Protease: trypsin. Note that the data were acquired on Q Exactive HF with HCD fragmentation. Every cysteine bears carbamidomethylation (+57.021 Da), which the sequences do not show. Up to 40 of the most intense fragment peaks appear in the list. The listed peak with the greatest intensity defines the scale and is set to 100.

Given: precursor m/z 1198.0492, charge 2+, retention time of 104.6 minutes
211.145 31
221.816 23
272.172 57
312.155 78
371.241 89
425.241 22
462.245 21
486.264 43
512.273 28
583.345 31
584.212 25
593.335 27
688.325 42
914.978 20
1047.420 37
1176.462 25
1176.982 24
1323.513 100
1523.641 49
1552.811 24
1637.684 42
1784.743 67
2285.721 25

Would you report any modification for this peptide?
Yes: lactylation on K9.

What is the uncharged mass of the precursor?
Subtract 1.00728 from the m/z and multiply the result by 2: 2394.084 Da.

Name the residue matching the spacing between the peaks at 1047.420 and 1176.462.
It works out to 129.042, which fits glutamate (E) (residue mass 129.043).

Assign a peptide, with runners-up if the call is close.
LPVDSVFNK[+72.0211]FEDEDSDDVPR
Posterior probability: 0.90

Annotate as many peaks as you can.
| m/z | ion |
|---|---|
| 1323.513 | y11 |
| 371.241 | y3 |
| 312.155 | internal PVD |
| 1784.743 | y14 |
| 272.172 | y2 |
| 1523.641 | y12 |
| 486.264 | y4 |
| 1637.684 | y13 |
| 688.325 | y6 |
| 1047.420 | y9 |
| 211.145 | b2 |
| 512.273 | b5 |
| 593.335 | b6-H2O |
| 1176.462 | y10 |
| 425.241 | b4 |

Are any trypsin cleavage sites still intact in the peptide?
No, none.

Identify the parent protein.
RNA-binding protein 25 (RBM25, P49756), residues 689 to 708.

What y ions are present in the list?
y2, y3, y4, y6, y9, y10, y11, y12, y13 and y14.

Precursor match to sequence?
The error is -1.0 ppm, given a calculated m/z of 1198.0504.